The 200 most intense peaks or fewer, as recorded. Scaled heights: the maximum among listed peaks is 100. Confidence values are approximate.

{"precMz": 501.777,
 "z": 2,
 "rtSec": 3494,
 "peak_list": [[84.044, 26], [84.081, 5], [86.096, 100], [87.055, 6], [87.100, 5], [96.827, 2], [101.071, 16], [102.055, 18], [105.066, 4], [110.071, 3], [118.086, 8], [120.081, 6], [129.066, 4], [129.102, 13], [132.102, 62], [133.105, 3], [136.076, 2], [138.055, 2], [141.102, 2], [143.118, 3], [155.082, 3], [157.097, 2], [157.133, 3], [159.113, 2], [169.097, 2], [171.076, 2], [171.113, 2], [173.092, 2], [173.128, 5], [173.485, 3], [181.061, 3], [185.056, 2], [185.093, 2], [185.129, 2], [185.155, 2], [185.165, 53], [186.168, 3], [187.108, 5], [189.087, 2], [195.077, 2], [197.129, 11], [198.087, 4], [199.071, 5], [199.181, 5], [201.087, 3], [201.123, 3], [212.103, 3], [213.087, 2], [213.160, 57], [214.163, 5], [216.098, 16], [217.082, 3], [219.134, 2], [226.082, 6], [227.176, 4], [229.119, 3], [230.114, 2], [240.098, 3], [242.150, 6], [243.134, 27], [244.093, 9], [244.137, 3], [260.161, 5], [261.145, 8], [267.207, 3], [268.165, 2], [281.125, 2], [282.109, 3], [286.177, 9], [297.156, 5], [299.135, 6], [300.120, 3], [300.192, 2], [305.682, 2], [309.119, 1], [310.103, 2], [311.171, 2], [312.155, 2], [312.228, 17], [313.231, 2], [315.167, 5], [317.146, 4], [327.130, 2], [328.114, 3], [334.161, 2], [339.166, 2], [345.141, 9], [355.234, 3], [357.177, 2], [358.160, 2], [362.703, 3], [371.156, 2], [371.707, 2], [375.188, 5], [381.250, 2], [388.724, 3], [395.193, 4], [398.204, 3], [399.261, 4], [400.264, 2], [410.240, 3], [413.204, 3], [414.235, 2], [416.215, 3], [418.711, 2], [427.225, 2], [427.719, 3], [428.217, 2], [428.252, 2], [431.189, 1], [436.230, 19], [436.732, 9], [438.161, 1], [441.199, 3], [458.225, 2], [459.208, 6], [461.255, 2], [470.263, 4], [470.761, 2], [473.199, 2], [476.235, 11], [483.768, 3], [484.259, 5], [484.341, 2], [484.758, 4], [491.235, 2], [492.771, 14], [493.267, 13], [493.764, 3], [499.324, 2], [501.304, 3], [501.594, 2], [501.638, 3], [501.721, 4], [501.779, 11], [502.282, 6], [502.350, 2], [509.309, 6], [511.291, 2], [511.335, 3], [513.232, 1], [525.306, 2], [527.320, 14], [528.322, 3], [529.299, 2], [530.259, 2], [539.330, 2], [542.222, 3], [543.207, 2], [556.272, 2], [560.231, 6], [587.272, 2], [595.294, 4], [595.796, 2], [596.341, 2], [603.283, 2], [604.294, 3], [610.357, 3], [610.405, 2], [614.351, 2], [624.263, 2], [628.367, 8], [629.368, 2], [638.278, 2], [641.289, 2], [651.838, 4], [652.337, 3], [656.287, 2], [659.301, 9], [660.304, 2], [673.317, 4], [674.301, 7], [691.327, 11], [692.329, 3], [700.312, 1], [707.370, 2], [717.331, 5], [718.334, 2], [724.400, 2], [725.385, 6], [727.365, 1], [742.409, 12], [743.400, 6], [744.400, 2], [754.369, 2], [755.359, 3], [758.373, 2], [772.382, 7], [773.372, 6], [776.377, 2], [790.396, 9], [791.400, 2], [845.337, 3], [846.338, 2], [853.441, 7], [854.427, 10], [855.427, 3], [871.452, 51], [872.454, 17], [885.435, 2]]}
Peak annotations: 132.102 y1 +L, 261.145 y2 +E, 375.188 y3 +N, 476.235 y4 +T, 604.294 y5 +Q, 691.327 y6 +S, 790.396 y7 +V, 213.160 b2 +VL, 312.228 b3 +V, 399.261 b4 +S, 527.320 b5 +Q, 628.367 b6 +T, 742.409 b7 +N, 871.452 b8 +E, 243.134 y2-H2O, 357.177 y3-H2O, 358.160 y3-NH3, 458.225 y4-H2O, 459.208 y4-NH3, 587.272 y5-NH3, 673.317 y6-H2O, 674.301 y6-NH3, 772.382 y7-H2O, 773.372 y7-NH3, 381.250 b4-H2O, 509.309 b5-H2O, 610.357 b6-H2O, 724.400 b7-H2O, 725.385 b7-NH3, 853.441 b8-H2O, 854.427 b8-NH3, 185.165 a2, 499.324 a5, 492.771 prec-H2O²⁺, 493.267 prec-NH3²⁺, 501.779 prec²⁺, 159.113 int(VS-CO), 169.097 int(VS-H2O), 187.108 int(VS), 198.087 int(SQ-H2O), 212.103 int(QT-H2O), 216.098 int(SQ), 226.082 int(NE-H2O), 230.114 int(QT), 244.093 int(NE), 297.156 int(VSQ-H2O), 299.135 int(SQT-H2O), 300.192 int(LVS), 315.167 int(VSQ), 317.146 int(SQT), 327.130 int(TNE-H2O), 345.141 int(TNE), 416.215 int(VSQT), 428.252 int(LVSQ), 431.189 int(SQTN), 473.199 int(QTNE), 84.044 E-H2O immonium, 86.096 L/I immonium, 87.055 N immonium, 101.071 Q immonium, 102.055 E immonium, 87.100 L/I immonium M+1, 133.105 y1 M+1, 186.168 a2 M+1, 214.163 b2 M+1, 244.137 y2-H2O M+1, 313.231 b3 M+1, 400.264 b4 M+1, 493.764 prec-NH3²⁺ M+1, 502.282 prec²⁺ M+1, 528.322 b5 M+1, 629.368 b6 M+1, 692.329 y6 M+1, 791.400 y7 M+1, 855.427 b8-NH3 M+1, 872.454 b8 M+1
First choice: VLVSQTNEL, 99%
Elemental formula: C43H75N11O16 | Monoisotopic mass: 1001.5393 Da | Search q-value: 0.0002 | Taxon: Homo sapiens | Order not shown by the fragments: V1-L2

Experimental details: Derived from Homo sapiens. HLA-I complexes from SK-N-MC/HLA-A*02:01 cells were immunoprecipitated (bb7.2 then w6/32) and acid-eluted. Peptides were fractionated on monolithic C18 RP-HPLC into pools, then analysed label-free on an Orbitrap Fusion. Conditions of this sample: run type: fraction series; strain: SK-N-MC expressing HLA-A*02:01; material: cells; health: Ewing sarcoma; treatment: interferon gamma; dose: 100 IU/mL; time: 24 h; extract: HLA class I peptides (bb7.2 immunoprecipitation); fraction: 6. Protease: none. The instrument in this experiment was Orbitrap Fusion; ions were fragmented by HCD.